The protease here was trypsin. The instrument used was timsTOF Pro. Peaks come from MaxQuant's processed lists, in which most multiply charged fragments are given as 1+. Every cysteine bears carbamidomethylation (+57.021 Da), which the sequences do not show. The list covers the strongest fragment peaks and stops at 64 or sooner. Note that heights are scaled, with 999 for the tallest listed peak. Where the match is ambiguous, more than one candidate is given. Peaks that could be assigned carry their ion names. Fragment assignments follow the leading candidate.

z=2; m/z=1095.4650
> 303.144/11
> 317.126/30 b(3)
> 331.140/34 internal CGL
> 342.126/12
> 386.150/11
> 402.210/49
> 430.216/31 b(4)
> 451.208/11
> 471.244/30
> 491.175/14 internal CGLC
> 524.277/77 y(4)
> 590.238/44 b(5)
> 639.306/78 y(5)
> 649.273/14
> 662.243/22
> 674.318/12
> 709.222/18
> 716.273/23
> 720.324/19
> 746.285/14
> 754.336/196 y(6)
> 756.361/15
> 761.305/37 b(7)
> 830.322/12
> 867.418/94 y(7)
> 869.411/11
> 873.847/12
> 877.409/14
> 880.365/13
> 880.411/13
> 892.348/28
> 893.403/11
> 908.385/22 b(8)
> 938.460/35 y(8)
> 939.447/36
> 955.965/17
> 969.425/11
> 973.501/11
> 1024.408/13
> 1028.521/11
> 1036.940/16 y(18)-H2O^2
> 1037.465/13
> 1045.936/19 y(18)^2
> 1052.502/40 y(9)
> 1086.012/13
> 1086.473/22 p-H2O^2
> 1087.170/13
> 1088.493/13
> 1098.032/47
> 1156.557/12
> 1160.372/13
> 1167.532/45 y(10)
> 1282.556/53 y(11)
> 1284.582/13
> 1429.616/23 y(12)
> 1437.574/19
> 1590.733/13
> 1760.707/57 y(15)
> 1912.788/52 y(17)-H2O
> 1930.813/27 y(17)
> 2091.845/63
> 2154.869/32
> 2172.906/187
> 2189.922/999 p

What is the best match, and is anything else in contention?
VCGLCGNFDDNAIN(deam)DFTTR (99%)

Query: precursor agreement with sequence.
That is an error of 0.0 ppm, since the calculated m/z is 1095.4650.